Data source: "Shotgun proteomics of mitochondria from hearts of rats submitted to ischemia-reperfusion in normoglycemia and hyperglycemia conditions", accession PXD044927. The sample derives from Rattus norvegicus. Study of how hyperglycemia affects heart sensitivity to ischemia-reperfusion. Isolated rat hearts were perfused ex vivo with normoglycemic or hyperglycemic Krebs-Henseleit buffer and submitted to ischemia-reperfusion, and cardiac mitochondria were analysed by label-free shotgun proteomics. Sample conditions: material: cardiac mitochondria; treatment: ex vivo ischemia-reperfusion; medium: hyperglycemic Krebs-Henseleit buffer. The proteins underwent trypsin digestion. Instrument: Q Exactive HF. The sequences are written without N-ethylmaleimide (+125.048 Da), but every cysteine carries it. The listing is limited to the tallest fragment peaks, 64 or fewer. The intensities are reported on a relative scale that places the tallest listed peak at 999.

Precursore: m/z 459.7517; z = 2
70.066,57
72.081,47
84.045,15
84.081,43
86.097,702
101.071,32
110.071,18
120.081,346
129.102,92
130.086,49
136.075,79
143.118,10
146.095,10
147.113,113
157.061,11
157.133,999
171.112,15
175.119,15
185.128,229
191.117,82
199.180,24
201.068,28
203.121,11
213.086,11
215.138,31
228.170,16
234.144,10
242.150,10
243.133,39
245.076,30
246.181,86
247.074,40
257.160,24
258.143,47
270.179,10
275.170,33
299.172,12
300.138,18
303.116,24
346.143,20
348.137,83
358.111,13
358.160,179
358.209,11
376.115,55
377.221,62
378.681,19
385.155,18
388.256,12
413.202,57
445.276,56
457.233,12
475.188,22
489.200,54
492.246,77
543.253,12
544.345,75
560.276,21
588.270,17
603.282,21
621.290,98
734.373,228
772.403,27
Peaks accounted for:
| m/z | ion |
|---|---|
| 147.113 | y1 |
| 246.181 | y2 |
| 377.221 | y3 |
| 492.246 | y4 |
| 621.290 | y5 |
| 734.373 | y6 |
| 185.128 | b2 |
| 129.102 | y1-H2O |
| 130.086 | y1-NH3 |
| 228.170 | y2-H2O |
| 603.282 | y5-H2O |
| 157.133 | a2 |
| 215.138 | LE-CO internal |
| 243.133 | LE internal |
| 245.076 | ED internal |
| 247.074 | DM internal |
| 346.143 | DMV internal |
| 358.160 | LED internal |
| 376.115 | EDM internal |
| 475.188 | EDMV internal |
| 489.200 | LEDM internal |
| 72.081 | imm(V) |
| 84.045 | imm(E-H2O) |
| 84.081 | imm(K-NH3) |
| 86.097 | imm(L/I) |
Best hit: AILEDMVK
Confidence in the match: 0.99
Modifications: none
Calculated mass: 917.4892 Da
Precursor mass error: -0.4 ppm
Cleavages seen: 6 of 7
Protein's organism: Rattus norvegicus
Precursor neutral mass: 917.489 Da
Order not fixed by the main ion series: A1-I2
Probable second peptide in the scan: FCVGLQK (2+), giving y2 275.170, y3 388.256, y4 445.276, y5 544.345, y6 772.403